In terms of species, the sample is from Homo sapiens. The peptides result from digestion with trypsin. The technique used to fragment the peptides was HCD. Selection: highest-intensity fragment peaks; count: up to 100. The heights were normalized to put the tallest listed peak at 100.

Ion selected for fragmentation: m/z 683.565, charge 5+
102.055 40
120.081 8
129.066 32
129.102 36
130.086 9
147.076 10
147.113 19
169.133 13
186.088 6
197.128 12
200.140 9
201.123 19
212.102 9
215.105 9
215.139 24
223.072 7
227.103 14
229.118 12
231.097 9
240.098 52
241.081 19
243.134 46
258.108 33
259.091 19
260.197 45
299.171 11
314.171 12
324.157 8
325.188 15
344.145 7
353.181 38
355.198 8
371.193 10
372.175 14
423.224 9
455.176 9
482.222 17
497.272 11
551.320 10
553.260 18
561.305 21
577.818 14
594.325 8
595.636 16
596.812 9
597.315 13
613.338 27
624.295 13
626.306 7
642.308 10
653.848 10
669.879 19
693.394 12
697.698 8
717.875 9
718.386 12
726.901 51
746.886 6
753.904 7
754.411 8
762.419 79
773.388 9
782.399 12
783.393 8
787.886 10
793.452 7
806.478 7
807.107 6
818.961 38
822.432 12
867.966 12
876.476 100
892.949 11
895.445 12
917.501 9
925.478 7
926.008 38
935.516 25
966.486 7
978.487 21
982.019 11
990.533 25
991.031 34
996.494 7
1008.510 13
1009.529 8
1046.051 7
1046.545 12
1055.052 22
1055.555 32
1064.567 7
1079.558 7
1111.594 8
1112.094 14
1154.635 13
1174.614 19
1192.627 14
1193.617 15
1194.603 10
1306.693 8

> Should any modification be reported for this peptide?
None.

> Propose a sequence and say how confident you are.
{"EQLEAAKPEPVIEEVDLANLAPRKPDWDLK": "99%"}

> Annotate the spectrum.
a1 (102.055), y1-H2O (129.102), y1-NH3 (130.086), y1 (147.113), internal PV-CO (169.133), internal AN (186.088), internal PV (197.128), internal AK (200.140), internal EV-CO (201.123), internal VD (215.105), internal LE-CO (215.139), internal PE (227.103), internal EV (229.118), internal EE-CO (231.097), b2-H2O (240.098), b2-NH3 (241.081), internal LE (243.134), b2 (258.108), internal EE (259.091), y2 (260.197), internal LAN (299.171), internal LEA (314.171), internal PEP (324.157), internal EVD (344.145), b3-H2O (353.181), internal KPE (355.198), b3 (371.193), internal IEE (372.175), internal PEPV (423.224), b4-H2O (482.222), b5-H2O (553.260), y4 (561.305), y9^2+ (577.818), b11^2+ (596.812), b11^2+ M+1 (597.315), y10^2+ (613.338), b6-H2O (624.295), b6 (642.308), y11^2+ (669.879), b13^2+ (717.875), y12-NH3^2+ (718.386), y12^2+ (726.901), y13-NH3^2+ (753.904), y13-NH3^2+ M+1 (754.411), y13^2+ (762.419), y6 (773.388), b14^2+ (782.399), y14^2+ (818.961), y15-NH3^2+ (867.966), y15^2+ (876.476), y16-NH3^2+ (917.501), y16^2+ (926.008), b9-H2O (978.487), y17-NH3^2+ (982.019), y17^2+ (990.533), y17^2+ M+1 (991.031), b9 (996.494), y18-H2O^2+ (1046.051), y18-NH3^2+ (1046.545), y18^2+ (1055.052), y18^2+ M+1 (1055.555), y19^2+ (1111.594), y19^2+ M+1 (1112.094), y9 (1154.635), b11-H2O (1174.614), b11 (1192.627)

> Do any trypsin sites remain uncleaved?
No cut occurred after R23, so the count is 1.

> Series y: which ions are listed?
y1, y2, y4, y6, y9, y10, y11, y12, y13, y14, y15, y16, y17, y18 and y19.

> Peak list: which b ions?
b2, b3, b6, b9, b11, b13 and b14.

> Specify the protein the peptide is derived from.
Coiled-coil domain-containing protein 12 (CCDC12, Q8WUD4), residues 88 to 117.